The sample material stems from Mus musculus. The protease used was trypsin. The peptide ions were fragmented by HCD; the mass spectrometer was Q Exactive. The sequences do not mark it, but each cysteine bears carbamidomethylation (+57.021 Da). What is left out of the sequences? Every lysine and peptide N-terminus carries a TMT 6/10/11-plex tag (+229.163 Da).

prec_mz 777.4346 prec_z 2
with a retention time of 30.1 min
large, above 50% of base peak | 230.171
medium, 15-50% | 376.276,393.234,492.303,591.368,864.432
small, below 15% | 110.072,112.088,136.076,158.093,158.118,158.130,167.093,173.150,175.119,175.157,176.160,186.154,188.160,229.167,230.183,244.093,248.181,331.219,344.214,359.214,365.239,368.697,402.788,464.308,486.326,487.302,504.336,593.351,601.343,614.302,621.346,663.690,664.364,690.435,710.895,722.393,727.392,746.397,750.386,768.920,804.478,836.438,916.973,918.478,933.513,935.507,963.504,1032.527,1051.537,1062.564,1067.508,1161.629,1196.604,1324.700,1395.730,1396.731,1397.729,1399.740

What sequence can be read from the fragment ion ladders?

At charge 2+, a precursor m/z of 777.4346 gives a neutral mass of 1552.855 Da.

y ions: C-terminus first, starting mass water plus a proton (19.018):
y1 376.276: +357.258 = K(+229.16)
y2 504.336: +128.060 = Q
y3 591.368: +87.032 = S
y4 690.435: +99.067 = V
y5 804.478: +114.043 = N
y6 933.513: +129.035 = E
y7 1062.564: +129.051 = E
y8 1161.629: +99.065 = V
From the last y ion up to MH+: 392.23 = Y with the terminal +229.16

The b-ion series, read from the N-terminus, with a start of 1.007 (one proton):
b1 393.234: +392.227 = Y with the terminal +229.16
b2 492.303: +99.069 = V
b3 621.346: +129.043 = E
b4 750.386: +129.040 = E
b5 864.432: +114.046 = N
b6 963.504: +99.072 = V
Spacing between the final b ion and MH+ minus water: 572.35 = an unassigned stretch

Match = YVEENVSQK, mass (calc.) = 1552.850 Da.

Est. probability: 99%
Fragment ions: {"376.276": "y1", "504.336": "y2", "591.368": "y3", "690.435": "y4", "804.478": "y5", "933.513": "y6", "1062.564": "y7", "1161.629": "y8", "393.234": "b1", "492.303": "b2", "621.346": "b3", "750.386": "b4", "864.432": "b5", "963.504": "b6", "486.326": "y2-H2O", "1032.527": "b7-H2O", "365.239": "a1", "464.308": "a2", "593.351": "a3", "722.393": "a4", "836.438": "a5", "935.507": "a6", "768.920": "prec-NH3^2", "244.093": "int EN", "136.076": "immonium Y", "230.171": "intact tag"}